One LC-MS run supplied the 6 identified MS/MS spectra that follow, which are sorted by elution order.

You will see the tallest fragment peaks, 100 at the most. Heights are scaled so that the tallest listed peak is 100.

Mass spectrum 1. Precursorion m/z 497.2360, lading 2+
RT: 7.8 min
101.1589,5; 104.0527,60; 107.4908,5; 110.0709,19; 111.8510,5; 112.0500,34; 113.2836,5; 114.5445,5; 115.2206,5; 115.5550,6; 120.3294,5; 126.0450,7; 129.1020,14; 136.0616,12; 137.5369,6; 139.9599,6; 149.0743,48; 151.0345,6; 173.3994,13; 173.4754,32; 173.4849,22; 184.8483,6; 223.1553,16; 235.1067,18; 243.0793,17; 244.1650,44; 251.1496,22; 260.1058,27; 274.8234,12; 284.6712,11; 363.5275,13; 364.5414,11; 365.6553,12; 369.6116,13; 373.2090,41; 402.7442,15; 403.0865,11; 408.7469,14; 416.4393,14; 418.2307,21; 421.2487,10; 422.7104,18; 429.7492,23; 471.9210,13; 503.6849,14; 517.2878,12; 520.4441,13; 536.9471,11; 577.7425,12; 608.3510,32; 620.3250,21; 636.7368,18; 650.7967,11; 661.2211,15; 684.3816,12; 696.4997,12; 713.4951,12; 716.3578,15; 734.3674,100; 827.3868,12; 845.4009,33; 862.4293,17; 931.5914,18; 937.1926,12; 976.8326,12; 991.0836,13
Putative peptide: MQNTTSSPK
Estimated probability: 0.99
Calculated mass: 992.4597 Da; Bonds covered: 5 of 8; Protein: Ornithine aminotransferase (rocD, T0C834); Protein positions: 1-9
Fragment matches: 244.1650 = y(2) +PK; 418.2307 = y(4) +SS; 620.3250 = y(6) +TT; 734.3674 = y(7) +N; 862.4293 = y(8) +Q; 260.1058 = b(2) +MQ; 129.1020 = y(1)-H2O; 716.3578 = y(7)-H2O; 845.4009 = y(8)-NH3; 422.7104 = y(8)-H2O^2; 243.0793 = b(2)-NH3; 104.0527 = imm M

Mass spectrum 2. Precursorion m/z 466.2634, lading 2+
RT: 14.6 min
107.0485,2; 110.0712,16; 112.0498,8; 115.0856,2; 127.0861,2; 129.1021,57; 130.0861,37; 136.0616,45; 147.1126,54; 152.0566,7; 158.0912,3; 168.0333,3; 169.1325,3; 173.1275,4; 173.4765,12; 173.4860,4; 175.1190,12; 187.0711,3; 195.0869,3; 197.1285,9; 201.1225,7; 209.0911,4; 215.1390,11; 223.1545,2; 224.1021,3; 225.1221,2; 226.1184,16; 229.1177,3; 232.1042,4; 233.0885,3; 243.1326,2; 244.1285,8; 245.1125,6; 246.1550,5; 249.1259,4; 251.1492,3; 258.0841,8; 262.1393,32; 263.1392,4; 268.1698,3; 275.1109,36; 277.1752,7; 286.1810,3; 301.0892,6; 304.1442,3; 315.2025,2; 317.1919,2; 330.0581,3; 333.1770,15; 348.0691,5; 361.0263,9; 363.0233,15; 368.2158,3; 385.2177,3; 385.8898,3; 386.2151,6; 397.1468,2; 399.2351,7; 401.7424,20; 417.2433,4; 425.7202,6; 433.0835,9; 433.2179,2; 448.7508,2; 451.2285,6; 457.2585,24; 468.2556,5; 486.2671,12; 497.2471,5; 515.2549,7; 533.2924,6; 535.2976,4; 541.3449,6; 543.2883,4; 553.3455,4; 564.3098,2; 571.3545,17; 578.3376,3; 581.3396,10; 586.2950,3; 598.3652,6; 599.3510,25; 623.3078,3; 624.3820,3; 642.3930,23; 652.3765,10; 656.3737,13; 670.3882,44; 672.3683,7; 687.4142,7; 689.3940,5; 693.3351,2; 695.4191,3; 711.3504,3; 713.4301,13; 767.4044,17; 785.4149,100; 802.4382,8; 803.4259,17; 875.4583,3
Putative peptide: ELRSIADK
Estimated probability: 0.99
Calculated mass: 930.5134 Da; Bonds covered: 7 of 7; Protein: Large ribosomal subunit protein bL17 (rplQ, T0D2X8); Protein positions: 39-46
Fragment matches: 147.1126 = y(1) +K; 262.1393 = y(2) +D; 333.1770 = y(3) +A; 533.2924 = y(5) +SI; 689.3940 = y(6) +R; 401.7424 = y(7)^2 +L; 243.1326 = b(2) +EL; 399.2351 = b(3) +R; 486.2671 = b(4) +S; 599.3510 = b(5) +I; 670.3882 = b(6) +A; 785.4149 = b(7) +D; 129.1021 = y(1)-H2O; 130.0861 = y(1)-NH3; 244.1285 = y(2)-H2O; 245.1125 = y(2)-NH3; 672.3683 = y(6)-NH3; 225.1221 = b(2)-H2O; 468.2556 = b(4)-H2O; 581.3396 = b(5)-H2O; 652.3765 = b(6)-H2O; 767.4044 = b(7)-H2O; 215.1390 = a(2); 571.3545 = a(5); 642.3930 = a(6); 457.2585 = precursor-H2O^2; 173.1275 = internal-SI-CO; 187.0711 = internal-AD; 201.1225 = internal-SI

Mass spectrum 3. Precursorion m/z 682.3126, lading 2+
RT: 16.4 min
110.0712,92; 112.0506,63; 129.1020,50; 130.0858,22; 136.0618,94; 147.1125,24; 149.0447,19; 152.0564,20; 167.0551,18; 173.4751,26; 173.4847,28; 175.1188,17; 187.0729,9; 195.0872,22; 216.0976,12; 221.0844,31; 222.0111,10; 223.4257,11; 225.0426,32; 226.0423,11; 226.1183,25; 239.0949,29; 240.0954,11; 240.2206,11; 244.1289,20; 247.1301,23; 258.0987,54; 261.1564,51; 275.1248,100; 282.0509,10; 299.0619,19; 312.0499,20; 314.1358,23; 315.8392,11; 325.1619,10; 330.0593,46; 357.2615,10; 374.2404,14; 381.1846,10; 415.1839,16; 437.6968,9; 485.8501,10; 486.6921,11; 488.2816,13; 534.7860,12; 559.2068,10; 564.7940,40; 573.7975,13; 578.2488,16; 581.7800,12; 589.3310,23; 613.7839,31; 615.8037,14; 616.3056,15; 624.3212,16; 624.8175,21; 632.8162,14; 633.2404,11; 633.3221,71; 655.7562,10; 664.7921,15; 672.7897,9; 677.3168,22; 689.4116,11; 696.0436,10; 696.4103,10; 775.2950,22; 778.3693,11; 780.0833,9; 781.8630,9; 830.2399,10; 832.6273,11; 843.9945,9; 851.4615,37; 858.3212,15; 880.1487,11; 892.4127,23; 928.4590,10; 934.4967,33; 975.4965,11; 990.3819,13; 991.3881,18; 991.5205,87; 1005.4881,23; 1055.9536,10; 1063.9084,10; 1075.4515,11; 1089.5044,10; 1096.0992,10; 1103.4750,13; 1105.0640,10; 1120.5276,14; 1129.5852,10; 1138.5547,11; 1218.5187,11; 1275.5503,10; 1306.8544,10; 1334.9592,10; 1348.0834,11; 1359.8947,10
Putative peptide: HHGT[Phospho]YVTNLNK
Estimated probability: 0.99
Calculated mass: 1362.6082 Da; Bonds covered: 8 of 10; Protein: Superoxide dismutase (K1I37_07655, T0D4I3); Protein positions: 31-41
Fragment matches: 147.1125 = y(1) +K; 261.1564 = y(2) +N; 374.2404 = y(3) +L; 488.2816 = y(4) +N; 589.3310 = y(5) +T; 851.4615 = y(7) +YV; 1089.5044 = y(9) +GT[Phospho]; 613.7839 = y(10)^2 +H; 275.1248 = b(2) +HH; 775.2950 = b(6); 990.3819 = b(8) +TN; 1103.4750 = b(9) +L; 129.1020 = y(1)-H2O; 130.0858 = y(1)-NH3; 244.1289 = y(2)-NH3; 934.4967 = y(8)-H3PO4; 991.5205 = y(9)-H3PO4; 564.7940 = y(10)-H3PO4^2; 314.1358 = b(3)-H2O; 415.1839 = b(4)-H3PO4; 578.2488 = b(5)-H3PO4; 677.3168 = b(6)-H3PO4; 778.3693 = b(7)-H3PO4; 858.3212 = b(7)-H2O; 892.4127 = b(8)-H3PO4; 486.6921 = b(8)-H2O^2; 1005.4881 = b(9)-H3PO4; 247.1301 = a(2); 633.3221 = precursor-H3PO4^2; 195.0872 = internal-HG; 216.0976 = internal-TN; 110.0712 = imm H

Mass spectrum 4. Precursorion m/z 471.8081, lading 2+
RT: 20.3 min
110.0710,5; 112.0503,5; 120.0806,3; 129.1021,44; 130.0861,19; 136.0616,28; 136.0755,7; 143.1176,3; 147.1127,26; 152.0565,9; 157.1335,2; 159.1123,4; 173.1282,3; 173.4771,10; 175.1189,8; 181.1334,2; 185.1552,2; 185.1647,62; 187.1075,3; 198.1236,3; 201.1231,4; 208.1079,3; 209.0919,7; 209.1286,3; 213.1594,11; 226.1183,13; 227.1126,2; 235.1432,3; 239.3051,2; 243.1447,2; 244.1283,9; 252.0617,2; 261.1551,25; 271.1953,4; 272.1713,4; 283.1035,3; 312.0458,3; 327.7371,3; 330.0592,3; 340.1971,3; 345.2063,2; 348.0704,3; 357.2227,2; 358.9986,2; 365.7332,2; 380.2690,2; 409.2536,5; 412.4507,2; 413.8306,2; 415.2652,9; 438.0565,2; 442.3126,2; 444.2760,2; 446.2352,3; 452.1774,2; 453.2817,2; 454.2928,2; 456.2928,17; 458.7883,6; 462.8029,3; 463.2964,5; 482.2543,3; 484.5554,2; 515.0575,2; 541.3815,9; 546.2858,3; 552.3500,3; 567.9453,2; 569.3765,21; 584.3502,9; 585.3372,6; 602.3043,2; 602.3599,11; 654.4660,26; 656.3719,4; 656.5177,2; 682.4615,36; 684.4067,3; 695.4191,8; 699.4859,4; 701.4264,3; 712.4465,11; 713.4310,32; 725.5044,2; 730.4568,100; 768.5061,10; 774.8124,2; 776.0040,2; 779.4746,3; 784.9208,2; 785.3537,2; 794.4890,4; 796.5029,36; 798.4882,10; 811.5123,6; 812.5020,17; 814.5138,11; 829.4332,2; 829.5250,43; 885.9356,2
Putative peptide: LVSRLINK
Estimated probability: 0.99
Calculated mass: 941.6022 Da; Bonds covered: 6 of 7; Protein: Small ribosomal subunit protein uS7 (rpsG, T0BZN1); Protein positions: 22-29
Fragment matches: 147.1127 = y(1) +K; 261.1551 = y(2) +N; 730.4568 = y(6); 365.7332 = y(6)^2; 829.5250 = y(7) +V; 415.2652 = y(7)^2; 213.1594 = b(2) +LV; 456.2928 = b(4) +SR; 569.3765 = b(5) +L; 682.4615 = b(6) +I; 796.5029 = b(7) +N; 129.1021 = y(1)-H2O; 130.0861 = y(1)-NH3; 243.1447 = y(2)-H2O; 244.1283 = y(2)-NH3; 712.4465 = y(6)-H2O; 713.4310 = y(6)-NH3; 357.2227 = y(6)-NH3^2; 811.5123 = y(7)-H2O; 812.5020 = y(7)-NH3; 552.3500 = b(5)-NH3; 779.4746 = b(7)-NH3; 185.1647 = a(2); 541.3815 = a(5); 654.4660 = a(6); 768.5061 = a(7); 462.8029 = precursor-H2O^2; 463.2964 = precursor-NH3^2; 159.1123 = internal-VS-CO; 187.1075 = internal-VS

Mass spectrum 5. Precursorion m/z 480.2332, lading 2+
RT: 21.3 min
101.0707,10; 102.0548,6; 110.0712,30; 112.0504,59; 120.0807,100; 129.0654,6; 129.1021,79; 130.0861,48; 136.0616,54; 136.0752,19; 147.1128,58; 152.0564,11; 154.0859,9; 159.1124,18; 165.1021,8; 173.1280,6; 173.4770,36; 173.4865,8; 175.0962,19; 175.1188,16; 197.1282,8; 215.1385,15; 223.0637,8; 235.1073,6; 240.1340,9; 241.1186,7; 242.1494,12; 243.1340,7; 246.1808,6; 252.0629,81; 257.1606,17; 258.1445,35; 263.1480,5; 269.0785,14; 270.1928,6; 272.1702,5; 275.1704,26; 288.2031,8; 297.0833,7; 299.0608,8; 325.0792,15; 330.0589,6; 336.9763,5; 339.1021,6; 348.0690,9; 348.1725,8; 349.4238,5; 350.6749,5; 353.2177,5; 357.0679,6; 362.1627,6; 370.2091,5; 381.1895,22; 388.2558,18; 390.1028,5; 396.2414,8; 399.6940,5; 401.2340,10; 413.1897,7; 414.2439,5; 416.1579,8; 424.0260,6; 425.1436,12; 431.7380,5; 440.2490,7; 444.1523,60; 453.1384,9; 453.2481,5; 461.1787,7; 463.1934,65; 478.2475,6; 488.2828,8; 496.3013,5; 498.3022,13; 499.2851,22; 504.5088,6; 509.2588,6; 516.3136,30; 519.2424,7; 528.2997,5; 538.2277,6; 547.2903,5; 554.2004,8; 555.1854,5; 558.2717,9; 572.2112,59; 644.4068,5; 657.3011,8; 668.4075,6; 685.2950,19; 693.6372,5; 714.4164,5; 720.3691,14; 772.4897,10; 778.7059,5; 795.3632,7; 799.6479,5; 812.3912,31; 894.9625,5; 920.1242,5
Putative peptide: S[Phospho]GLSFIQK
Estimated probability: 0.95
Calculated mass: 958.4525 Da; Bonds covered: 4 of 7; Protein: EAL domain-containing protein (K1I37_15995, T0C9C3); Protein positions: 523-530
Fragment matches: 147.1128 = y(1) +K; 275.1704 = y(2) +Q; 388.2558 = y(3) +I; 425.1436 = b(4); 572.2112 = b(5) +F; 685.2950 = b(6) +I; 129.1021 = y(1)-H2O; 130.0861 = y(1)-NH3; 257.1606 = y(2)-H2O; 258.1445 = y(2)-NH3; 240.1340 = b(3)-H3PO4; 554.2004 = b(5)-H2O; 657.3011 = a(6); 101.0707 = imm Q; 120.0807 = imm F

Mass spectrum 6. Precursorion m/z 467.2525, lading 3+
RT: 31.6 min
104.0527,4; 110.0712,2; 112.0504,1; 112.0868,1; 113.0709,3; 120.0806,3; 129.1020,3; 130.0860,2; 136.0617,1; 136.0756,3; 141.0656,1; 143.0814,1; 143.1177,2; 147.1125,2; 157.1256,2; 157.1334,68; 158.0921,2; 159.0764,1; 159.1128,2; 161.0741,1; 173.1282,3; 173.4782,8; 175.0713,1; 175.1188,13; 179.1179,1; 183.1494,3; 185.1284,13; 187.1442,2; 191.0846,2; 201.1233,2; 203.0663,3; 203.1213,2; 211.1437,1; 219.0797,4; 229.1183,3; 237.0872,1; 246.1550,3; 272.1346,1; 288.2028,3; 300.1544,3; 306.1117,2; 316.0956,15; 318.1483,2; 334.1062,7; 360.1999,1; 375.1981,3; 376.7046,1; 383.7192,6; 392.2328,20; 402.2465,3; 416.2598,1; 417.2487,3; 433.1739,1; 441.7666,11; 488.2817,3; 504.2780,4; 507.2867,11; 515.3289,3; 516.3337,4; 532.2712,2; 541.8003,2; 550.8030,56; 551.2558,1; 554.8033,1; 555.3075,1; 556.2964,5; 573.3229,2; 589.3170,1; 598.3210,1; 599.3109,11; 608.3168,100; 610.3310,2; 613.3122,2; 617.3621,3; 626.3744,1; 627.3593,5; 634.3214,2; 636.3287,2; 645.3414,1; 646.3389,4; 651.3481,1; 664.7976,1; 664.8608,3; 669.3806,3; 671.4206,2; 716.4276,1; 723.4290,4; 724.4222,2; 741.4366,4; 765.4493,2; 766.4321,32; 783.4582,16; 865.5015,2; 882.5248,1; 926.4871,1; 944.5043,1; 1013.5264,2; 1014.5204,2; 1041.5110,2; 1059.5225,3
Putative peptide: AIDSMVPIGRGQR
Estimated probability: 0.99
Calculated mass: 1398.7402 Da; Bonds covered: 9 of 12; Protein: ATP synthase subunit alpha (atpA, T0BNG2); Protein positions: 152-164
Fragment matches: 175.1188 = y(1) +R; 360.1999 = y(3) +GQ; 573.3229 = y(5) +GR; 783.4582 = y(7) +PI; 392.2328 = y(7)^2; 882.5248 = y(8) +V; 441.7666 = y(8)^2; 507.2867 = y(9)^2 +M; 550.8030 = y(10)^2 +S; 608.3168 = y(11)^2 +D; 664.8608 = y(12)^2 +I; 185.1284 = b(2) +AI; 300.1544 = b(3) +D; 158.0921 = y(1)-NH3; 556.2964 = y(5)-NH3; 669.3806 = y(6)-NH3; 766.4321 = y(7)-NH3; 383.7192 = y(7)-NH3^2; 865.5015 = y(8)-NH3; 541.8003 = y(10)-H2O^2; 599.3109 = y(11)-H2O^2; 157.1334 = a(2); 175.0713 = internal-DS-CO; 183.1494 = internal-PI-CO; 191.0846 = internal-SM-CO; 201.1233 = internal-ID-CO; 203.0663 = internal-DS; 211.1437 = internal-PI; 219.0797 = internal-SM; 229.1183 = internal-ID; 316.0956 = internal-DSM-H2O; 318.1483 = internal-SMV; 334.1062 = internal-DSM; 433.1739 = internal-DSMV; 104.0527 = imm M; 112.0868 = imm R-NH3

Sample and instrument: The biological source of the sample is Alicyclobacillus acidoterrestris. Sample conditions: material: cells; medium: AAM medium. The protease here was trypsin. Instrument: Q Exactive HF, HCD.